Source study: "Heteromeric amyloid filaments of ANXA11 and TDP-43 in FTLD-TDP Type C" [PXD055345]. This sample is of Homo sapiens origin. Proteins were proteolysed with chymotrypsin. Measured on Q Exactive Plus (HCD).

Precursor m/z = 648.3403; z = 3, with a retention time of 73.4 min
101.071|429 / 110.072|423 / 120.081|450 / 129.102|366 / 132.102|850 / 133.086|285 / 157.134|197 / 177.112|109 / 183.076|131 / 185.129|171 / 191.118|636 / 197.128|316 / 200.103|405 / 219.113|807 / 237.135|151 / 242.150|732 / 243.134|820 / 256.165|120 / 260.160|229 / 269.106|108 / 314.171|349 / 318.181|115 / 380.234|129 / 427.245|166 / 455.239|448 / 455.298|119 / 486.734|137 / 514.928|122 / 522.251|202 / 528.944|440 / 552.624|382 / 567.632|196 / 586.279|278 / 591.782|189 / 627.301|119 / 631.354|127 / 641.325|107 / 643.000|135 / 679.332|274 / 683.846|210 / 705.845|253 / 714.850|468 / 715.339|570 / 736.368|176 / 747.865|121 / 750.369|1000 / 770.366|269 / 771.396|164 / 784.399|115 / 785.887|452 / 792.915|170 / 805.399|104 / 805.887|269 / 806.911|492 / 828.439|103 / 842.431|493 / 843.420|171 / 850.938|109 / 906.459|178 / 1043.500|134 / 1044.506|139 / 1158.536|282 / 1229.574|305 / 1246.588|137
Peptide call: AFVHMEKEADAKAAIAQL [99%]
Modified residues: none
Elemental formula: C86H139N23O26S
Intensity explained: 63%
Cleavages seen: 13 of 17
From protein: RNA-binding protein 14 (RBM14, Q96PK6)
Position in protein: 115-132
Protein's organism: Homo sapiens
Measured neutral mass: 1941.999 Da
Peak annotations: y1 = 132.102; y2 = 260.160; b2 = 219.113; b3 = 318.181; b4 = 455.239; b5 = 586.279; b7 = 843.420; b8^2 = 486.734; b9 = 1043.500; b9^2 = 522.251; b12^2 = 679.332; b13^2 = 714.850; b14^2 = 750.369; b15^2 = 806.911; b16^2 = 842.431; b17^2 = 906.459; y2-18 = 242.150; y2-17 = 243.134; y3-17 = 314.171; b13-18^2 = 705.845; a2 = 191.118; a4 = 427.245; int. AI-28 = 157.134; int. AI = 185.129; int. AQ = 200.103; int. VH = 237.135; int. AAI = 256.165; int. HM = 269.106; Imm-Q = 101.071; Imm-H = 110.072; Imm-F = 120.081; b9 iso1 = 1044.506